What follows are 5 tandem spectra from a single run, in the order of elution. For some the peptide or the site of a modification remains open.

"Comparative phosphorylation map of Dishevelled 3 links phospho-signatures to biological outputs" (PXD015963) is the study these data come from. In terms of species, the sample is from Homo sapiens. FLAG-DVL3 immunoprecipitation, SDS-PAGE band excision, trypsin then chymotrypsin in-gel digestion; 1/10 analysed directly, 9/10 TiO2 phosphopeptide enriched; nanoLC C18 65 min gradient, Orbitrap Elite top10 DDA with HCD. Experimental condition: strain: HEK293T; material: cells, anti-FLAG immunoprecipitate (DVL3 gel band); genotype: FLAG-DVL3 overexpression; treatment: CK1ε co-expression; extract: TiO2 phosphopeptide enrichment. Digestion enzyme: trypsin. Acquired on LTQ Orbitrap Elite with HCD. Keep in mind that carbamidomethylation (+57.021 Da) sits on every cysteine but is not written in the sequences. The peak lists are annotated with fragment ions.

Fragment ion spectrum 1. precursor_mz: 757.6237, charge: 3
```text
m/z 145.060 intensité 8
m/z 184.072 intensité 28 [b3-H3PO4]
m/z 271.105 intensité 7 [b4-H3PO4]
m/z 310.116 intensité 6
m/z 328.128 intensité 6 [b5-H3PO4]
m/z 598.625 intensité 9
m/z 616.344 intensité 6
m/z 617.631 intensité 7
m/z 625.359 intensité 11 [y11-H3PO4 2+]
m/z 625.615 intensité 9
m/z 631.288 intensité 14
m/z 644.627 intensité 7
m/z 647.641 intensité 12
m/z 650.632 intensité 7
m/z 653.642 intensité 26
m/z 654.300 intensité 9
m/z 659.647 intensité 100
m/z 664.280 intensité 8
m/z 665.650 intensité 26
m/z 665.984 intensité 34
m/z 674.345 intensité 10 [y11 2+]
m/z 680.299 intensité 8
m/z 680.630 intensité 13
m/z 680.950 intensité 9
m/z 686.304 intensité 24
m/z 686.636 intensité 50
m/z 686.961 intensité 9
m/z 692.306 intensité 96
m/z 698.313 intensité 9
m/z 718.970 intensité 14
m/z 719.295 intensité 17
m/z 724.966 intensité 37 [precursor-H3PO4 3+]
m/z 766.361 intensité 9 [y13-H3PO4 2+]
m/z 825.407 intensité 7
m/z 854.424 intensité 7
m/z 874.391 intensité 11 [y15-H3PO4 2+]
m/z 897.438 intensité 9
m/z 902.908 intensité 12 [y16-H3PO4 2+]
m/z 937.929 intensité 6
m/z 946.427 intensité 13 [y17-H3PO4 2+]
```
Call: S[Phospho]GGSGSES[Phospho]DHTTRSS[Phospho]LRGPR [20%]; else S[Phospho]GGSGSES[Phospho]DHTTRS[Phospho]SLRGPR [15%]; else S[Phospho]GGSGSES[Phospho]DHT[Phospho]TRSSLRGPR [5%]; else S[Phospho]GGSGSES[Phospho]DHTT[Phospho]RSSLRGPR [5%]; else another sequence or form [55%]
Positional isomers that this scan does not fully resolve.

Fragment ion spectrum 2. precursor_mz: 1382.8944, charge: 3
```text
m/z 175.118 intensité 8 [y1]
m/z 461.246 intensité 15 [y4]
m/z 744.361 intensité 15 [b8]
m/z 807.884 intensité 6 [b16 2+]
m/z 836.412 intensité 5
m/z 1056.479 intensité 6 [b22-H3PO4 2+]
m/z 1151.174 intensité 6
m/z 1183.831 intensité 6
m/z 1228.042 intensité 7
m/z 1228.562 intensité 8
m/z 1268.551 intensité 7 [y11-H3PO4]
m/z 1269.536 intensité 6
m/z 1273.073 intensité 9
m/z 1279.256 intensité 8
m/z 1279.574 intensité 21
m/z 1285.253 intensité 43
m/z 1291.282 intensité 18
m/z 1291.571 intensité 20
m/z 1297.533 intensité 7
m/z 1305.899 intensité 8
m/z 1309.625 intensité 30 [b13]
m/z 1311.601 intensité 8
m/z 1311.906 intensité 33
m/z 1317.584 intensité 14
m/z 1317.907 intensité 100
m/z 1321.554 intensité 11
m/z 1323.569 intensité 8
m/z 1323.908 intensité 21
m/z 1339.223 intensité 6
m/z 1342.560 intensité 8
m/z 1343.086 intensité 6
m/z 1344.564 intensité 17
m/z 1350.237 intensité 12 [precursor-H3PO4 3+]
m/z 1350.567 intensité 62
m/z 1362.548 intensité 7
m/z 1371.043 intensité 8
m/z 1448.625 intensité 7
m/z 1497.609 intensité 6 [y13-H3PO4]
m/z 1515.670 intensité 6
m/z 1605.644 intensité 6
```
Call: TGGIGDSRPPSFHPHAGGGS[Phospho]QENLDNDTET[Phospho]DS[Phospho]LVSAQR [30%]; else TGGIGDSRPPSFHPHAGGGS[Phospho]QENLDNDT[Phospho]ETDS[Phospho]LVSAQR [15%]; else another sequence or form [55%]
Positional isomers that this scan does not fully resolve.

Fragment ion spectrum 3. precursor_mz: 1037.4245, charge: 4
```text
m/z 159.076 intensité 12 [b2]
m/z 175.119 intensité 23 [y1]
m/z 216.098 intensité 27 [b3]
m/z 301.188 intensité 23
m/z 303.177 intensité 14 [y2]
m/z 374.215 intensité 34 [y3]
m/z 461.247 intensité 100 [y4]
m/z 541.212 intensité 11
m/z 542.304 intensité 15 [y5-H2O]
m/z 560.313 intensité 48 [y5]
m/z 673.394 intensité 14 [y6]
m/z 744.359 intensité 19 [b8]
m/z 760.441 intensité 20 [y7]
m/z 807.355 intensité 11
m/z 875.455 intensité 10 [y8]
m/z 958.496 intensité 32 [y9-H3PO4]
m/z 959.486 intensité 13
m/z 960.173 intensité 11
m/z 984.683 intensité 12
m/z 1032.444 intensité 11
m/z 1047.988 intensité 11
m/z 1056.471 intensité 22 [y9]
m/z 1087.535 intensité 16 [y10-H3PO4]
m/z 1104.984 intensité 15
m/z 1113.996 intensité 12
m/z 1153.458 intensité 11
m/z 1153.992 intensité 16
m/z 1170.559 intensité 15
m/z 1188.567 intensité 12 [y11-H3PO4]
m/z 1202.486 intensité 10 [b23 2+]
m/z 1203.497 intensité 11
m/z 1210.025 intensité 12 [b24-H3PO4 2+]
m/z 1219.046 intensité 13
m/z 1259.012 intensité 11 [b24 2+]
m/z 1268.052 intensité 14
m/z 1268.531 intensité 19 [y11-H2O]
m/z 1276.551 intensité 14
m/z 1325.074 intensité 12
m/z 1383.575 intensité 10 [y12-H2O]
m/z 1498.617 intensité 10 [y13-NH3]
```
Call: TGGIGDSRPPS[Phospho]FHPHAGGGS[Phospho]QENLDNDTET[Phospho]DSLVSAQR [50%]; else TGGIGDS[Phospho]RPPSFHPHAGGGS[Phospho]QENLDNDTET[Phospho]DSLVSAQR [10%]; else TGGIGDS[Phospho]RPPS[Phospho]FHPHAGGGSQENLDNDTET[Phospho]DSLVSAQR [10%]; else TGGIGDSRPPS[Phospho]FHPHAGGGSQENLDNDT[Phospho]ET[Phospho]DSLVSAQR [5%]; else another sequence or form [25%]
Positional isomers that this scan does not fully resolve.

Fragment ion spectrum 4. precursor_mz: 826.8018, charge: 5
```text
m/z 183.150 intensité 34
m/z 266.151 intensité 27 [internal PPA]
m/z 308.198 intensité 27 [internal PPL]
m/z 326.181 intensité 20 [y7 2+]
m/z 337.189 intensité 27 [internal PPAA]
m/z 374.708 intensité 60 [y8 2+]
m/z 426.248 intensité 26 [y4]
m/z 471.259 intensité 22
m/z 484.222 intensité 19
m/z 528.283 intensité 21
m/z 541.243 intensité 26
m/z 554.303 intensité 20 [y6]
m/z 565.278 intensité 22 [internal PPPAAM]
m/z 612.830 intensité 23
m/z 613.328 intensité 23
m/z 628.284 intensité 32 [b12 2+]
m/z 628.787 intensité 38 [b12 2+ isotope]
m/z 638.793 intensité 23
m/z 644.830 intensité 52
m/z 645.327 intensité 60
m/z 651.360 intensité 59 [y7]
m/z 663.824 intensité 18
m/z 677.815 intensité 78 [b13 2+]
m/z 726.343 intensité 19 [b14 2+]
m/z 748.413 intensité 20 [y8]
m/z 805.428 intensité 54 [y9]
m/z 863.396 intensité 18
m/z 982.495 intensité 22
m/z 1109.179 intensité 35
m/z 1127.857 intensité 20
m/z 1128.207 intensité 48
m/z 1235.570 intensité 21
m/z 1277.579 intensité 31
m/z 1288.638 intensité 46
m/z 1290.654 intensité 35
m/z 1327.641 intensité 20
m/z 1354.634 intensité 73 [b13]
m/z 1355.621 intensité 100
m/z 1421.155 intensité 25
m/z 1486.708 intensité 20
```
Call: SHHTHPSYGPPGVPPLY[Phospho]GPPMLMMPPPPAAMGPPGAPPGR isolated at M+2 [60%]; else another sequence or form [40%]

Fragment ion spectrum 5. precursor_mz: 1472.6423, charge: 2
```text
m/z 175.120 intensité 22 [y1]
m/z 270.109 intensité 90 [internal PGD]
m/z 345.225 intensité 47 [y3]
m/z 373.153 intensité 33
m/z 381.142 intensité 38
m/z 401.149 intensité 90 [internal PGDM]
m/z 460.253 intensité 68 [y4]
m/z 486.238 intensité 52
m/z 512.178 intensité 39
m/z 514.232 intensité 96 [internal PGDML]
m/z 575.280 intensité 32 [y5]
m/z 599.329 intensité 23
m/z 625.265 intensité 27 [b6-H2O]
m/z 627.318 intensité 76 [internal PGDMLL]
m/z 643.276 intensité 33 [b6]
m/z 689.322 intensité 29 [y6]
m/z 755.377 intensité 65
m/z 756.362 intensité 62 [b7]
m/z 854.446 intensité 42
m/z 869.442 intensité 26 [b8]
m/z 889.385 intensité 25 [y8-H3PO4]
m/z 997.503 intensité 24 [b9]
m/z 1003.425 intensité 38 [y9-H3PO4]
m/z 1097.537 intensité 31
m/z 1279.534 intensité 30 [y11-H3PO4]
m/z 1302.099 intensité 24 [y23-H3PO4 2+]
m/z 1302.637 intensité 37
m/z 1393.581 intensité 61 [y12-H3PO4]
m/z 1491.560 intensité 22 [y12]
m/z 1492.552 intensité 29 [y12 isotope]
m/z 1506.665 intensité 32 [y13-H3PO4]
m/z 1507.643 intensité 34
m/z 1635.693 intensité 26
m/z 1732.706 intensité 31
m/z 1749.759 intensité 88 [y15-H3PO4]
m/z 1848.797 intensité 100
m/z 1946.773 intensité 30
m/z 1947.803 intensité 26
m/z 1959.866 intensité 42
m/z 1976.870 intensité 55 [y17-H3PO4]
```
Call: IEPGDMLLQVNEINFENMS[Phospho]NDDAVR isolated at M+1 [99%]
Modifications: phosphorylation on S19; Protein's organism: Homo sapiens; Residues the ladder does not order: I1-M6, V10-I13, N14-S19, A23-V24